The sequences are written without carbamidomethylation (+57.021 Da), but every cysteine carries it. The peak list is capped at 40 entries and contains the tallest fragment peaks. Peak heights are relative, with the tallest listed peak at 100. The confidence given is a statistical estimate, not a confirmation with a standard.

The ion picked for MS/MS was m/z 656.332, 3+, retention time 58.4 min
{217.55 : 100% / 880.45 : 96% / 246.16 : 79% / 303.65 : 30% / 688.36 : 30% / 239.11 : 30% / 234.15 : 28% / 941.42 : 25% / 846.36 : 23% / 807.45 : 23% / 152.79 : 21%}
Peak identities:
| m/z | ion |
|---|---|
| 234.15 | y2+ +SK |
| 880.45 | y8+ |
| 239.11 | b2+ +HT |
| 846.36 | b7+ |
| 941.42 | b8-H2O+ |
Match: HTTFETELKNINFSASK, probability 90%
Elemental formula: C87H135N23O29
Theoretical neutral mass: 1965.9796 Da
Cleavages seen: 4 of 16
From protein: Phosphoribosylformylglycinamidine synthase (IGS65_007835, A0AAX1K1G7)
Residues: 228-244
Observed mass: 1965.974 Da
Stretches of unproven order: H1-T2, T3-E7, L8-K9, N10-A15, S16-K17

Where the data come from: Biological source: Streptococcus mutans serotype C. The sample: material: cytoplasmic membrane; medium: Terleckyj defined medium; genotype: sfp deletion. Proteins were cut into peptides with trypsin. Spectra were acquired on Q Exactive HF.